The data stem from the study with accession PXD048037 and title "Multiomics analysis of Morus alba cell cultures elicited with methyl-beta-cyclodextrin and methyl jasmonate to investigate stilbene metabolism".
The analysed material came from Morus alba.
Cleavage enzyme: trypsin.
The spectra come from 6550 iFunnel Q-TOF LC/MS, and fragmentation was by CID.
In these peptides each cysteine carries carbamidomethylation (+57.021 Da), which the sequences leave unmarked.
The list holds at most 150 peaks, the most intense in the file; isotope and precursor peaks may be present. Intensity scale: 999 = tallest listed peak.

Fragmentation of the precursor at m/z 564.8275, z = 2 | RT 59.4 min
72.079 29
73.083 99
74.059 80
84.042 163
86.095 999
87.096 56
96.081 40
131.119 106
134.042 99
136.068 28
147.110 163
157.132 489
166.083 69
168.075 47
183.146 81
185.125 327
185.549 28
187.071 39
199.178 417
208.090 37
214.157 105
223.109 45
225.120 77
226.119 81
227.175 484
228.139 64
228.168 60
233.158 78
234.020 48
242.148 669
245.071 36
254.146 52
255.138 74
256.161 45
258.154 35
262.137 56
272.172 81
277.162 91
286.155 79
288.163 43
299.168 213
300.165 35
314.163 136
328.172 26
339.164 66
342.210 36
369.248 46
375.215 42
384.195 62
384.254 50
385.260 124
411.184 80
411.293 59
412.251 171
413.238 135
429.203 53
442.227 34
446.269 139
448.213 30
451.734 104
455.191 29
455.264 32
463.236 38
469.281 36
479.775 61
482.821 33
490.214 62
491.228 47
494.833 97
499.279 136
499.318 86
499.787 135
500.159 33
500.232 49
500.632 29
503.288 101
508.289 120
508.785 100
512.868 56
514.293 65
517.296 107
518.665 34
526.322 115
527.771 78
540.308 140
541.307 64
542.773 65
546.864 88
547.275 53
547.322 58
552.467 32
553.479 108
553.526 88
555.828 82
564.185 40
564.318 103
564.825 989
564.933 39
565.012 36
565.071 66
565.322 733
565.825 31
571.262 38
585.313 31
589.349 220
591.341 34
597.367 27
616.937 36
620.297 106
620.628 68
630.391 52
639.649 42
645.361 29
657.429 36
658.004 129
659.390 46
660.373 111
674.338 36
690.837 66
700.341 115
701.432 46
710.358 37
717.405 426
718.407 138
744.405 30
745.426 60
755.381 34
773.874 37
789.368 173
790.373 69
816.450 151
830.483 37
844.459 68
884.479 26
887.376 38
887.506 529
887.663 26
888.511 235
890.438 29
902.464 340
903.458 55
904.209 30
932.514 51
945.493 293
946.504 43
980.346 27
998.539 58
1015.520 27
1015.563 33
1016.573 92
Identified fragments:
86.095: immonium L/I
214.157: a2
225.120: b2-NH3
242.148: b2
272.172: y2
299.168: b3
385.260: y3
412.251: b4
469.281: b5
508.289: y10^2
540.308: b6
541.307: b6 iso1
555.828: p-H2O^2
564.825: p^2
589.349: y5
660.373: y6
717.405: y7
718.407: y7 iso1
744.405: b8
830.483: y8
887.506: y9
888.511: y9 iso1
998.539: y10-NH3
1015.563: y10
Candidate peptides: {"IQGIGAGFIPR": "99%"}
PTMs: none
Share of listed intensity explained: 35%
From protein: Cysteine synthase (L484_020384, W9RQQ6)
Position in protein: 299-309
Observed mass: 1127.640 Da
Stretches of unproven order: G7-F8, P10-R11